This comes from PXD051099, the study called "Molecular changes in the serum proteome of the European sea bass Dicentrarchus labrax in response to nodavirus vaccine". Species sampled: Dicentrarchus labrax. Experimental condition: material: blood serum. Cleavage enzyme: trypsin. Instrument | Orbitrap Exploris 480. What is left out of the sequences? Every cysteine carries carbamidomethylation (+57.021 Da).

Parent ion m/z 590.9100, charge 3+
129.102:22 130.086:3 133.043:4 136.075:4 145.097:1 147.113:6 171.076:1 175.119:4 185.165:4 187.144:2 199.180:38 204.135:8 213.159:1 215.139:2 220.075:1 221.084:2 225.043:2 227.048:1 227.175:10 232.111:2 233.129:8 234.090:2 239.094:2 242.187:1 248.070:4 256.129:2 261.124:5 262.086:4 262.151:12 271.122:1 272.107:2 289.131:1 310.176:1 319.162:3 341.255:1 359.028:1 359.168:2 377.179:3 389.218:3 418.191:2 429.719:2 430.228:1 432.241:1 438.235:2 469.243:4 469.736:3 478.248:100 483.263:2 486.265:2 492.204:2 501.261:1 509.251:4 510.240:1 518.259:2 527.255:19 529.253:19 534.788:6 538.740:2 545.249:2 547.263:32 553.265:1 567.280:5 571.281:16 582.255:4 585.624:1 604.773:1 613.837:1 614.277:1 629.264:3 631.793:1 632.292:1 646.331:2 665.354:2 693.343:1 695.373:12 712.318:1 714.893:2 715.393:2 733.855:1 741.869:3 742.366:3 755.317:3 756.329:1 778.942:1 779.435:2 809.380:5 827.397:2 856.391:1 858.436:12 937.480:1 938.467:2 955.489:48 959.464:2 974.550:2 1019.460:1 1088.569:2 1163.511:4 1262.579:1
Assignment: TCSCVSGYNLHDN[+0.9840]SR - strong, 90%
Mods: deamidation on N13
Monoisotopic mass: 1769.7097 Da
Explained intensity: 11%
Bond coverage: 11 of 14
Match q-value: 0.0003
Measured neutral mass: 1769.708 Da
Residues the ladder does not order: T1-C2, S3-C4, N9-L10
Fragment annotation:
ion	m/z
y1	175.119
y2	262.151
y3	377.179
y4	492.204
y5	629.264
y7	856.391
y8	1019.460
y9^2	538.740
y10	1163.511
y10^2	582.255
y11	1262.579
y11^2	631.793
y13^2	755.317
b2	262.086
y3-18	359.168
a2	234.090
immonium C(cam)	133.043
immonium Y	136.075
y11^2 iso1	632.292